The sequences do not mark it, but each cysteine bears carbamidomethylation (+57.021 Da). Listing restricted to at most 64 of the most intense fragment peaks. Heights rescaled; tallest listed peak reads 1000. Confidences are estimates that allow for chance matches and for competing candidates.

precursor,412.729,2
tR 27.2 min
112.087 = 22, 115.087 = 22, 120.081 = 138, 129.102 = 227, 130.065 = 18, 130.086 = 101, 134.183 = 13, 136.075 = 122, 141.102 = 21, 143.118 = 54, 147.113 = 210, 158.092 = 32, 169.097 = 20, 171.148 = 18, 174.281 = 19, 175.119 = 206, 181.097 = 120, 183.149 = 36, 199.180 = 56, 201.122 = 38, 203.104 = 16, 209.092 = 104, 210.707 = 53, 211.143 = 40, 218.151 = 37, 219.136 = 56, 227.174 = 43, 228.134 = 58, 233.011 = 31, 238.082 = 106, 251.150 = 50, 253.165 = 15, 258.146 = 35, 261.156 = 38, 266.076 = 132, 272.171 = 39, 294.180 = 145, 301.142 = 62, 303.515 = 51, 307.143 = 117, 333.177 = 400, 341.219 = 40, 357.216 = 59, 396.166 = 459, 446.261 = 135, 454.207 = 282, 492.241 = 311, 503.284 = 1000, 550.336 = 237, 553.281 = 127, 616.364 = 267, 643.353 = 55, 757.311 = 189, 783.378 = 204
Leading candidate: [-17.0265]-QPLGLGEK
Conf.: very strong, 99%
Runners-up: nothing close
Monoisotopic mass: 823.4440 Da
Matched intensity: 45%
Bond coverage: 6 of 7
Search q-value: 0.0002
Neutral mass: 823.443 Da
Stretches of unproven order: G6-E7
Identified fragments: y1-H2O 129.102, y1-NH3 130.086, y1 147.113, a2 181.097, b2 209.092, internal GLG 228.134, y2-H2O 258.146, a3 294.180, y3 333.177, internal LGLG 341.219, y7^2 357.216, y4 446.261, y5 503.284, y6 616.364

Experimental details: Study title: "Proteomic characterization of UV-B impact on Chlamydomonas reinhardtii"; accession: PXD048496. The analysed material came from Chlamydomonas reinhardtii. The protease here was trypsin. Analysis was carried out on Q Exactive HF.